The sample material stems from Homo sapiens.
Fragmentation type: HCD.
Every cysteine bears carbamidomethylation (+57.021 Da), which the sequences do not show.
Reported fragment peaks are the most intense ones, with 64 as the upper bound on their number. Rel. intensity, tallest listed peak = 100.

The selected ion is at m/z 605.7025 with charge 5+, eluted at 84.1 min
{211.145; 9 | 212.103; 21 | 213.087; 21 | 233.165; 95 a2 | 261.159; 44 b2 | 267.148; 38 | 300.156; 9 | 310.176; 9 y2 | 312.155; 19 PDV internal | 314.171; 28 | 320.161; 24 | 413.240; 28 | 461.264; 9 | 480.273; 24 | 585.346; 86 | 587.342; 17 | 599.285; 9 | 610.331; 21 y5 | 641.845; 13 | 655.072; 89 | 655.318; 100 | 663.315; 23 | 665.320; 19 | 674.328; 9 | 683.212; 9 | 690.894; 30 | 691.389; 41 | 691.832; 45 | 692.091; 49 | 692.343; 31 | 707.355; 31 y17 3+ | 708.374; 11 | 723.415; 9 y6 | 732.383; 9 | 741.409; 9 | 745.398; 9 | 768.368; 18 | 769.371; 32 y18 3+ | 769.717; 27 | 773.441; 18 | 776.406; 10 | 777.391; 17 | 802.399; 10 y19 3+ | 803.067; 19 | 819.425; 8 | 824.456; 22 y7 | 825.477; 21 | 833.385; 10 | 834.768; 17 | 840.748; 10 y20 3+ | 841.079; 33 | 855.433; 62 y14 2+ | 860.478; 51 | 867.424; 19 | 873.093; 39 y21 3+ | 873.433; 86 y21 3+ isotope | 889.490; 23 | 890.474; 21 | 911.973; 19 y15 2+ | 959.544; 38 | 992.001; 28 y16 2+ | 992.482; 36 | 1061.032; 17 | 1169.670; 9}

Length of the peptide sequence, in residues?
Residues: 24.

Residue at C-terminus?
Lysine, written K.

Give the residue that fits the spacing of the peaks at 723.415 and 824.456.
Spacing 101.041 -> threonine (T), residue mass 101.048.

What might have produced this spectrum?
#1 LFFPDVWHCLPTRSEWETLSRGYK: secure, 99%

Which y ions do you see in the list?
y2, y5, y6, y7, y14, y15, y16, y17, y18, y19, y20 and y21.